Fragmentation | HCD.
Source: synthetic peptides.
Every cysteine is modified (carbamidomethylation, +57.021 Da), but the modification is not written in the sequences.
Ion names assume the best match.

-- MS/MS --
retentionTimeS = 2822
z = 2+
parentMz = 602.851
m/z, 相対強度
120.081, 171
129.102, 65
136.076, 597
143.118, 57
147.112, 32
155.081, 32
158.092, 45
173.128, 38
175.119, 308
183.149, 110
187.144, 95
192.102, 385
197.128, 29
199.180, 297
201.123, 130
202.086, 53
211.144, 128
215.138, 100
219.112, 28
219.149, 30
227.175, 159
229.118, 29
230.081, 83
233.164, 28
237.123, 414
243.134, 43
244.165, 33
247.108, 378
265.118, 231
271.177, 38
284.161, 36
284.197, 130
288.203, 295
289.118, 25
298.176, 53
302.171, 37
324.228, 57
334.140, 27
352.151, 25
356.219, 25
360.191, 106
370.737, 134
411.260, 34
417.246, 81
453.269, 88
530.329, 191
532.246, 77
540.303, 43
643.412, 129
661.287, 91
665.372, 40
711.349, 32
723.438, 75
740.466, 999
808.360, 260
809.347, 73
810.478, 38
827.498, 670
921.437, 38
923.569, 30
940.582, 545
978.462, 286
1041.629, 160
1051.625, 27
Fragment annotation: y1 = 175.119; y2 = 288.203; y3 = 417.246; y4 = 530.329; y5 = 643.412; y6 = 740.466; y6^2 = 370.737; y7 = 827.498; y8 = 940.582; y9 = 1041.629; b2 = 265.118; y1-NH3 = 158.092; y2-NH3 = 271.177; y6-NH3 = 723.438; y7-NH3 = 810.478; b2-H2O = 247.108; b3-H2O = 360.191; a2 = 237.123; internal LS-CO = 173.128; internal PL-CO = 183.149; internal TL-CO = 187.144; internal TL-H2O = 197.128; internal LL-CO = 199.180; internal LS = 201.123; internal PL = 211.144; internal TL = 215.138; internal LL = 227.175; internal LE = 243.134; internal TLS-H2O = 284.161; internal LSP = 298.176; internal TLS = 302.171; internal PLL = 324.228; internal LLE = 356.219; internal LSPL = 411.260; internal PLLE = 453.269; Y immonium = 136.076
Call: YTLSPLLELR, probability 99%
PTMs: none
Theoretical neutral mass: 1203.6863 Da
Share of listed intensity explained: 76%
Observed mass: 1203.687 Da